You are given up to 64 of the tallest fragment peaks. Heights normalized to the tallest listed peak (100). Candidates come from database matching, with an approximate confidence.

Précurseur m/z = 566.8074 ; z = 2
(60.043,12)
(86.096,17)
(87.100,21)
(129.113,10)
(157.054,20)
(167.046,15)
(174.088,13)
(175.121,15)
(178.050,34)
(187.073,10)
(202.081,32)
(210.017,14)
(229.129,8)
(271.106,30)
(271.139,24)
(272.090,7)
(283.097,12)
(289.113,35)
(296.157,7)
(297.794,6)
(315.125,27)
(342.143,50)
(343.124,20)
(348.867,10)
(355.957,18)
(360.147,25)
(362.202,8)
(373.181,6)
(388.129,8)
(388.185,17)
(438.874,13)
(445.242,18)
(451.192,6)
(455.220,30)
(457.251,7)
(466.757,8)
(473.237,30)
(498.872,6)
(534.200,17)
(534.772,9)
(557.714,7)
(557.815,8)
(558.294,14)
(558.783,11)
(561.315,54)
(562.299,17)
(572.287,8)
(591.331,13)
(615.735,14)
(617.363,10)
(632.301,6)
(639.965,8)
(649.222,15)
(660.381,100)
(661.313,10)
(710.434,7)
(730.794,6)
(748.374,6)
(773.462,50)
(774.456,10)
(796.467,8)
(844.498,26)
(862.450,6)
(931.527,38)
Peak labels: 175.121 is y1 +R, 561.315 is y4 +SLW, 660.381 is y5 +V, 773.462 is y6 +I, 844.498 is y7 +A, 931.527 is y8 +S, 202.081 is b2 +SN, 289.113 is b3 +S, 360.147 is b4 +A, 473.237 is b5 +I, 457.251 is y3-NH3, 271.106 is b3-H2O, 272.090 is b3-NH3, 342.143 is b4-H2O, 343.124 is b4-NH3, 455.220 is b5-H2O, 60.043 is a1, 174.088 is a2, 558.294 is precursor-NH3++, 86.096 is imm(L/I), 129.113 is imm(R)
Candidate peptides:
1. SNSAIVSLWR, probability 99%
Chemical formula: C50H81N15O15; Monoisotopic mass: 1131.6037 Da; Matched intensity: 55%; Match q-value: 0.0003; Source protein: Amino acid transporter (gltP, I3R540); Residues: 2-11; Residues whose order the peaks leave open: S1-N2, S7-W9

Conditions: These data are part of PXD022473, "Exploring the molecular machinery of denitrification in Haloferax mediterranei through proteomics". Organism: Haloferax mediterranei ATCC 33500. Sample details: strain: R-4 (ATCC 33500); material: membrane fraction (detergent micelles); genotype: wild type; treatment: anaerobic with 50 mM nitrate (denitrifying); time: 6 days anaerobic incubation; medium: 20% salt water with 0.5% yeast extract; extract: Triton X-100 solubilised membrane proteins; method: reversed-phase peptide LC, positive ESI QTOF, Auto MS/MS. Enzymatic digestion was performed using trypsin. The fragmentation method was CID.